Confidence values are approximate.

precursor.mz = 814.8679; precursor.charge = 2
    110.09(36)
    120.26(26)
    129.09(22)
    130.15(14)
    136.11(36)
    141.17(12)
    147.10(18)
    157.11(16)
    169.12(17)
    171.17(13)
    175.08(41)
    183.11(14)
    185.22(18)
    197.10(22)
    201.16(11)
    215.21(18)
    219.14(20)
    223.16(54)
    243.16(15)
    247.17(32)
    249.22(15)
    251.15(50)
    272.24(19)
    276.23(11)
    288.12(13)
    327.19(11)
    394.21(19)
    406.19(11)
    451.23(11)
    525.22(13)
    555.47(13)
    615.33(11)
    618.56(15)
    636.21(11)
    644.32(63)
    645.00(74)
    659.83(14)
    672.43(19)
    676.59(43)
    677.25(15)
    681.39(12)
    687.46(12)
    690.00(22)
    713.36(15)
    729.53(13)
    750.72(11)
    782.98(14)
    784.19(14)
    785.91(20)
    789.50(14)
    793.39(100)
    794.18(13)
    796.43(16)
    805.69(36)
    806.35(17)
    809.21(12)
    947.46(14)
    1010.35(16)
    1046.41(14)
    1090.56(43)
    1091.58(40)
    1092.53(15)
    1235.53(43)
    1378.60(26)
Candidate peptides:
1) FVM[Oxidation]PGATLDDDEFR, very high
PTMs: oxidation on M3
Molecular formula: C71H105N17O25S
Matched intensity: 19%
Bond coverage: 7 of 13
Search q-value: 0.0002
Observed mass: 1627.721 Da
What each peak is: y1-H2O+ 157.11, y1+ 175.08, a2+ 219.14, b2+ 247.17, b3+ 394.21, y3+ 451.23, y11++ 618.56, y5+ 681.39, y6+ 796.43, precursor-H2O++ 805.69, y8+ 1010.35, y11+ 1235.53

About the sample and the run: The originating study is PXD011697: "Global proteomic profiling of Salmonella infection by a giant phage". The sample was sourced from Salmonella phage SPN3US. The proteins underwent trypsin digestion. Mass spectrometer used: Orbitrap Fusion Lumos. Low-resolution MS/MS; allow 0.5 m/z on fragment masses.